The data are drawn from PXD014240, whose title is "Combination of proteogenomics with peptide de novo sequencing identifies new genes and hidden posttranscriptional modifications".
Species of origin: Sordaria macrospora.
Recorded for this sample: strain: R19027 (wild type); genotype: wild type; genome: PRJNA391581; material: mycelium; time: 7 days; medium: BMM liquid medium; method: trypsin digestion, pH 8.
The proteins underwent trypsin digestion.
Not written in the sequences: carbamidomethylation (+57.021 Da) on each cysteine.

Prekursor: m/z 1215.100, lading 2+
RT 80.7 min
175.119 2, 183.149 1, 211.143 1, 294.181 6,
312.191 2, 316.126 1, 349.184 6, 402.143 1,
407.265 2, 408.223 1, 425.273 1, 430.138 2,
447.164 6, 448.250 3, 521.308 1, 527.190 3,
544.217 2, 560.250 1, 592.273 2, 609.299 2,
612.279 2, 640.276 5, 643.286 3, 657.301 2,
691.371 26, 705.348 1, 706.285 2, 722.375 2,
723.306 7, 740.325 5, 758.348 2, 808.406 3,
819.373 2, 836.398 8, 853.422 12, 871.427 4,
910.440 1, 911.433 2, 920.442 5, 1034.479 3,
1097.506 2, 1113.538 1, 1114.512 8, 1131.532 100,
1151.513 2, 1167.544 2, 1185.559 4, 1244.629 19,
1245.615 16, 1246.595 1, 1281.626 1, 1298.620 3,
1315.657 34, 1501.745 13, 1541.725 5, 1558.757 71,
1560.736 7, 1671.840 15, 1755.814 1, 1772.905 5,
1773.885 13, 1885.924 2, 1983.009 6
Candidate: MSNNPLTIGWALPNGGDGSVVSSR
ID confidence: 0.99
Residues whose order the peaks leave open: M1-N4, G15-D17, G18-V20
Interpreted peaks:
175.119	y1
183.149	internal-PL-CO
211.143	internal-PL
294.181	internal-PLT-H2O
312.191	internal-PLT
316.126	internal-SNN
349.184	y3
425.273	internal-PLTI
430.138	b4-NH3
447.164	b4
448.250	y4
527.190	b5-NH3
544.217	b5
640.276	b6-NH3
657.301	b6
691.371	y7
758.348	b7
853.422	b8-H2O
871.427	b8
910.440	b9-H2O
911.433	b9-NH3
920.442	y10
1034.479	y11
1097.506	b10-NH3
1114.512	y12-NH3
1131.532	y12
1185.559	b11
1244.629	y13
1281.626	b12-NH3
1298.620	y14-NH3
1315.657	y14
1501.745	y15
1541.725	y16-NH3
1558.757	y16
1671.840	y17
1983.009	y20